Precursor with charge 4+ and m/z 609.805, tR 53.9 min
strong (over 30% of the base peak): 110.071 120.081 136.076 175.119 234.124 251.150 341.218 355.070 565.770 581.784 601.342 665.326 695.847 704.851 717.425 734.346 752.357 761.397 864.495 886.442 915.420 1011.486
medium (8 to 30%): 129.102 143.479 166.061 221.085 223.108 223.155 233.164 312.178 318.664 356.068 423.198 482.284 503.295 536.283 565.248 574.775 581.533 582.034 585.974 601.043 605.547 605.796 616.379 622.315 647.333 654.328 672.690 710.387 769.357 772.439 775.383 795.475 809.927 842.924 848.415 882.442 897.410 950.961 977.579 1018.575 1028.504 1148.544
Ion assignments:
y1 +R 175.119
y2 +H 312.178
y3 +K[+42.0106] 482.284
y5 +GD 654.328
y6 +D 769.357
y7 +L 882.442
y8 +E 1011.486
y9 +H 1148.544
y9^2+ 574.775
y11^2+ +FL 704.851
y12^2+ +I 761.397
y13^2+ +Y 842.924
y14^2+ +S 886.442
y15^2+ +E 950.961
y19^4+ 581.533
b2 +IH 251.150
b4 +GD 423.198
b5 +L 536.283
b6 +E 665.326
b7 +S 752.357
b8 +Y 915.420
b9 +I 1028.504
y5-18^2+ 318.664
y9-18^2+ 565.770
y10-18^2+ 622.315
y11-18^2+ 695.847
b7-18 734.346
b8-18 897.410
a2 223.155
precursor-17^4+ 605.547
immonium H 110.071
immonium F 120.081
immonium Y 136.076
y19^4+ 13C 581.784
y19^4+ 13C2 582.034
precursor-17^4+ 13C 605.796
Proposed sequence: IHGDLESYIFLHELDGDK[+42.0106]HR [fairly confident]
Intensity explained: 59%
Bond coverage: 16 of 19
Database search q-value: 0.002
Protein match: Condensin complex subunit capg-1 (capg-1, G5EFJ4)
Protein's organism: Caenorhabditis elegans
Precursor neutral mass: 2435.191 Da
Order taken from the database: G3-D4, F10-L11, G16-D17

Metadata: The sample was prepared from Caenorhabditis elegans. The sample: treatment: BS3 cross-linking; dose: 0.5 mM BS3; extract: in-gel trypsin digest of cross-linked bands. Proteolysis was carried out with trypsin. Spectra from Orbitrap Ascend.